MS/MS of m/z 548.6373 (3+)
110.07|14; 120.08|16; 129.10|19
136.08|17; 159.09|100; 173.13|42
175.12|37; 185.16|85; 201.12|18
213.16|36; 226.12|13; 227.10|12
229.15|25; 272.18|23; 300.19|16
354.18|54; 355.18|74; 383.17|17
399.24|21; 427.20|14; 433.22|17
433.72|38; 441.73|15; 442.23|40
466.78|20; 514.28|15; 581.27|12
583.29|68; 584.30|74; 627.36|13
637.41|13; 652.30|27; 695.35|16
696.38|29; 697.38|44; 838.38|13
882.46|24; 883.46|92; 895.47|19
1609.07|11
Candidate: LRPM[Oxidation]IVDGVSYLHK [60%]; something else [40%]
Neutral mass: 1642.890 Da
Fragment annotation: 110.07 immonium H, 129.10 y1-H2O, 136.08 immonium Y, 175.12 b3-H2O^2+, 514.28 b4, 627.36 b5

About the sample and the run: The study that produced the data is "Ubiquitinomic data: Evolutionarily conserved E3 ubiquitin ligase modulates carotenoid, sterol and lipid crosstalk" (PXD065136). The sample derives from Phaffia rhodozyma. Experimental condition: strain: CBS 6938; material: cells; time: 12 h culture; extract: K-ε-GG ubiquitin remnant peptide enrichment. The proteins underwent trypsin digestion. Run on Q Exactive HF-X, fragmented with HCD.